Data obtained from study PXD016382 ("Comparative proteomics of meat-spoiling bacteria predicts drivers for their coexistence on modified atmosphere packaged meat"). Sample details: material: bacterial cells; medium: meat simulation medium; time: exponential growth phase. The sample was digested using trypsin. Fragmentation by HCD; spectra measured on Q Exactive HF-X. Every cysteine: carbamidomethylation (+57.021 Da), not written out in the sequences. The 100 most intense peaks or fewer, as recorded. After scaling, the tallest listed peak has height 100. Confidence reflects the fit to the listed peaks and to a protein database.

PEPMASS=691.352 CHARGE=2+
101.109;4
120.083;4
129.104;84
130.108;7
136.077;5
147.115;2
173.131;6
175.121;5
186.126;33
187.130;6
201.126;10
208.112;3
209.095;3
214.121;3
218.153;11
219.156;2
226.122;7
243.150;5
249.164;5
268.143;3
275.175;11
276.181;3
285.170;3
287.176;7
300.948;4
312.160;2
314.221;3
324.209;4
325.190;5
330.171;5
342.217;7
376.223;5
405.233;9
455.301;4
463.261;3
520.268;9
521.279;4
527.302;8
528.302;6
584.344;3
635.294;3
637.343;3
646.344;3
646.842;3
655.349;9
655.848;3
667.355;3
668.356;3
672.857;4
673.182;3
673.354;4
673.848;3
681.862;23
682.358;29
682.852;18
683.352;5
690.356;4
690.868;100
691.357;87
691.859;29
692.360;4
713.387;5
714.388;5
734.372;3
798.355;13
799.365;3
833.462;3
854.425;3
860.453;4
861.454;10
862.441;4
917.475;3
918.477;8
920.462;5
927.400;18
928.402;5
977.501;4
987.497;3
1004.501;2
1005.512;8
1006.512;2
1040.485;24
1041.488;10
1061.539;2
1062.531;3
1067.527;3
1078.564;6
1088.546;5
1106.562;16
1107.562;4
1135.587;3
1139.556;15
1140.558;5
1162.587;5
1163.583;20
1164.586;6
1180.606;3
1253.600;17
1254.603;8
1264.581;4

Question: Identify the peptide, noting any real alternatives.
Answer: {"KNVLEYDDVMR": "99%"}

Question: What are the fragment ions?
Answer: a1 (101.109), immonium Y (136.077), y1 (175.121), b2-NH3 (226.122), b2 (243.150), a3 (314.221), b3-H2O (324.209), b3-NH3 (325.190), b3 (342.217), y3 (405.233), b4 (455.301), b5 (584.344), y5 (635.294), y6 (798.355), y6 isotope (799.365), b7 (862.441), y7 (927.400), y7 isotope (928.402), y8 (1040.485), y8 isotope (1041.488), y9 (1139.556), y9 isotope (1140.558), y10 (1253.600), y10 isotope (1254.603)

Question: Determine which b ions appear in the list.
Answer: b2, b3, b4, b5 and b7.

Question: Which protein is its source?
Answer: Protein translocase subunit SecA (secA, A0A2R7ZY25, Carnobacterium divergens), residues 595 to 605; the same sequence is also encoded elsewhere (other genes: 1).

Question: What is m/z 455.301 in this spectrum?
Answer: m/z 455.301 = b4; the first 4 residues (KNVL), charge 1+.

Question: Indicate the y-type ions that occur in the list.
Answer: y1, y3, y5, y6, y7, y8, y9 and y10.